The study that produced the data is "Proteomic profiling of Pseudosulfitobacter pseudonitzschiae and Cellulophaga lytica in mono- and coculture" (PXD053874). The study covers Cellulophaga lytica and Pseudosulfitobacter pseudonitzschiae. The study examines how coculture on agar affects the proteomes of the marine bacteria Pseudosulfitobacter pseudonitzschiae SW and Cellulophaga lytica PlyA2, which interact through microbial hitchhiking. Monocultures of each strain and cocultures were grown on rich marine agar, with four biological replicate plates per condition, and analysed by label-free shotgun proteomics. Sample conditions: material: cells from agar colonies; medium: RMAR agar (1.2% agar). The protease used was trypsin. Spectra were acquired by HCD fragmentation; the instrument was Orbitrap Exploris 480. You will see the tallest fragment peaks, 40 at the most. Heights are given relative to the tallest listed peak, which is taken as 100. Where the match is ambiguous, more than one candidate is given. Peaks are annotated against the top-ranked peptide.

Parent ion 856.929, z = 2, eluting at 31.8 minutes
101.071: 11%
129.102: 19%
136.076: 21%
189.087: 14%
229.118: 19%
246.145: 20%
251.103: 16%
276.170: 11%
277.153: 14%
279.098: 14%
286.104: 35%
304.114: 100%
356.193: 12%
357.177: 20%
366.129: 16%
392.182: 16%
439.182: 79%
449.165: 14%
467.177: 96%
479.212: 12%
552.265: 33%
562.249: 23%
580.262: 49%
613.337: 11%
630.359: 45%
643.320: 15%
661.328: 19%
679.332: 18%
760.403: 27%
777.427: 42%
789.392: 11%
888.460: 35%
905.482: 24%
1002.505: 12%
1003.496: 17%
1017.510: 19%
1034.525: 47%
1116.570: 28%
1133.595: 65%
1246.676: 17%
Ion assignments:
  101.07 immonium Q
  136.08 immonium Y
  189.09 b2
  229.12 y2-NH3
  246.15 y2
  251.10 int(DY-CO)
  276.17 int(FK)
  277.15 int(YI)
  279.10 int(DY)
  286.10 b3-H2O
  304.11 b3
  356.19 y3-H2O
  357.18 y3-NH3
  366.13 int(SDY)
  392.18 int(DYI)
  439.18 a4
  449.17 b4-H2O
  467.18 b4
  479.21 int(SDYI)
  552.27 a5
  562.25 b5-H2O
  580.26 b5
  613.34 y5-NH3
  630.36 y5
  679.33 b6
  760.40 y6-NH3
  777.43 y6
  888.46 y7-NH3
  905.48 y7
  1017.51 y8-NH3
  1034.53 y8
  1116.57 y9-NH3
  1133.60 y9
  1246.68 y10
Sequences that fit:
1. TSDYIVEQFKQQNI [0.99]
PTMs: none; Share of listed intensity explained: 92%; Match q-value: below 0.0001; From protein: Fumarate reductase/succinate dehydrogenase flavoprotein domain protein (Celly_2588, F0RIR1); Position in protein: 559-572; Taxon: Cellulophaga lytica; Precursor neutral mass: 1711.843 Da; Stretches of unproven order: T1-S2, K10-Q12, N13-I14